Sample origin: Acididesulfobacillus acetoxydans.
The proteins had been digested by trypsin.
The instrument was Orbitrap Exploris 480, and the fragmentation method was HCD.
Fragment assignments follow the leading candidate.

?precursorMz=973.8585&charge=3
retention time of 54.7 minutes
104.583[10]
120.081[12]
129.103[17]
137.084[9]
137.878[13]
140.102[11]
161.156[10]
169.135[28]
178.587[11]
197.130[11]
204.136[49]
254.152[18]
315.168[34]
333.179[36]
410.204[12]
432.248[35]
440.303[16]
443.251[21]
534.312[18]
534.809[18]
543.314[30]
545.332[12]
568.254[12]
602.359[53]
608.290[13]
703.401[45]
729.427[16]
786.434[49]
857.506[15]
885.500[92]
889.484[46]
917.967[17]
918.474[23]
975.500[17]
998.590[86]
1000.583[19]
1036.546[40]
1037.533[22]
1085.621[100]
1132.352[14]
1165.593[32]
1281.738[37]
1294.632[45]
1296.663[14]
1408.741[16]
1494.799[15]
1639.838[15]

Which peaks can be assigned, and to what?
120.081 (F immonium) | 129.103 (y1-H2O+) | 169.135 (internal-PV-CO) | 197.130 (internal-PV) | 204.136 (y2+) | 254.152 (internal-PVG) | 315.168 (y3-H2O+) | 333.179 (y3+) | 432.248 (y4+) | 440.303 (b4+) | 443.251 (b9++) | 534.312 (b11-H2O++) | 534.809 (b11-NH3++) | 543.314 (b11++) | 545.332 (y5+) | 602.359 (y6+) | 703.401 (y7+) | 786.434 (b8+) | 857.506 (a9+) | 885.500 (b9+) | 889.484 (y8+) | 917.967 (y17++) | 918.474 (y17++ isotope) | 998.590 (b10+) | 1036.546 (y9+) | 1085.621 (b11+) | 1165.593 (y10+) | 1281.738 (b13+) | 1294.632 (y11+) | 1494.799 (b16-H2O+)

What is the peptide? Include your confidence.
* RAVITGMGVISPVGSSLEEFWTGLVEGK, almost certain, 99%

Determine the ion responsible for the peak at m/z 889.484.
At m/z 889.484: y8+, corresponding to the last 8 residues (WTGLVEGK), charge 1+.

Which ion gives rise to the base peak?
The peak at m/z 1085.621 is b11+: the first 11 residues (RAVITGMGVIS), charge 1+.